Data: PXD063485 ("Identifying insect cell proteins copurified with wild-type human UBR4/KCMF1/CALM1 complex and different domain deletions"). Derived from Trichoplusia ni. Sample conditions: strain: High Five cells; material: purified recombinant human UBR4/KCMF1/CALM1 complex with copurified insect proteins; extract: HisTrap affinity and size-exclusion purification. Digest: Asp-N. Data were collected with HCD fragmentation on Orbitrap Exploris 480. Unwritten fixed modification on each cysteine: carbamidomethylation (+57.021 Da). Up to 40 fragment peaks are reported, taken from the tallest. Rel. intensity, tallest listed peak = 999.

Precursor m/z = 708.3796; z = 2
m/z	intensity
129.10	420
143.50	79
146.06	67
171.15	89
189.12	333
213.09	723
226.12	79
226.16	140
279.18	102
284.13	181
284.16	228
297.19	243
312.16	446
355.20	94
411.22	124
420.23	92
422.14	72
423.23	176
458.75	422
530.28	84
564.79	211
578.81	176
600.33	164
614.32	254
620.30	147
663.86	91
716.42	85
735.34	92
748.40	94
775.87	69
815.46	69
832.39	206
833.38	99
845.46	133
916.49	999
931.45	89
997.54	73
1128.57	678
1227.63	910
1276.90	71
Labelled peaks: 189.12: y2 | 226.16: b2 | 297.19: b3 | 716.42: b7 | 845.46: b8 | 423.23: b8++ | 916.49: b9 | 458.75: b9++ | 1128.57: b11 | 564.79: b11++ | 1227.63: b12 | 614.32: b12++ | 663.86: b13++ | 279.18: b3-H2O | 213.09: internal PD | 226.12: internal PQ | 284.13: internal APD | 312.16: internal PDV | 411.22: internal PDVV | 420.23: internal PPPQ | 620.30: internal PPPQEA
Best candidate: KPAPPPQEAPDVVA (prob. 0.99)
Modifications: none
Molecular formula: C64H102N16O20
Error: -0.7 ppm